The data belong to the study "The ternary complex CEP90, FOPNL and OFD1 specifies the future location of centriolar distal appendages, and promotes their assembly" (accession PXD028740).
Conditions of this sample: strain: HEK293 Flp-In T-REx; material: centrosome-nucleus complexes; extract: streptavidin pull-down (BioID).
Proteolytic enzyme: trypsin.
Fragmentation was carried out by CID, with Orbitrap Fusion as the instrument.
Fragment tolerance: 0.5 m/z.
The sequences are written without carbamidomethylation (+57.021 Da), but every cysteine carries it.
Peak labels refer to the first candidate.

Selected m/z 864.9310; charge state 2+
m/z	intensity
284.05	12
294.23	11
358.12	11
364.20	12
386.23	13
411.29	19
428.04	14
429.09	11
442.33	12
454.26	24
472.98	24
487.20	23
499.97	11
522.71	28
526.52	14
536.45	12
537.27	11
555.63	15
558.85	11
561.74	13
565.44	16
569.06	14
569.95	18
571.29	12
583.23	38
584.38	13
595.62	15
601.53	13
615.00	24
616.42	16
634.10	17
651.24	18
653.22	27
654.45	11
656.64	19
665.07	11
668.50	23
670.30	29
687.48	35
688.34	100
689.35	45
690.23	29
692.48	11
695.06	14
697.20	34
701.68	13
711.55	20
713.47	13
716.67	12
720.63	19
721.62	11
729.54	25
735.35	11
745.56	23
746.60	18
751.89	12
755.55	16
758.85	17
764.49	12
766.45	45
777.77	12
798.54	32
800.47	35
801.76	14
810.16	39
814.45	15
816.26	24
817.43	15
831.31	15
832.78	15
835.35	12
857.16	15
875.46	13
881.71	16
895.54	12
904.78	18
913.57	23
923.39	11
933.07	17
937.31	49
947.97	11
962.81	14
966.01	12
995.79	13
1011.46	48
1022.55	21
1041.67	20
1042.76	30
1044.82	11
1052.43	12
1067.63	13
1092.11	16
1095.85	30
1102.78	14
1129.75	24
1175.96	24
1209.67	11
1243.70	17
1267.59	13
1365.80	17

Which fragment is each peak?
358.12 [b3] | 364.20 [y3] | 487.20 [b4] | 687.48 [b6] | 688.34 [y6] | 689.35 [y6 isotope] | 800.47 [b7] | 816.26 [y7] | 817.43 [y7 isotope] | 895.54 [b8-H2O] | 913.57 [b8] | 1041.67 [b9] | 1042.76 [y9] | 1129.75 [y10] | 1365.80 [b12]

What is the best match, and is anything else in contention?
EVEEISLLQPQVEES [99%]

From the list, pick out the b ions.
b3, b4, b6, b7, b8, b9 and b12.

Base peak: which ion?
For m/z 688.34, the assignment is y6: the last 6 residues (PQVEES), charge 1+.

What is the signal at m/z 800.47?
m/z 800.47 is assigned as b7, that is, the first 7 residues (EVEEISL), charge 1+.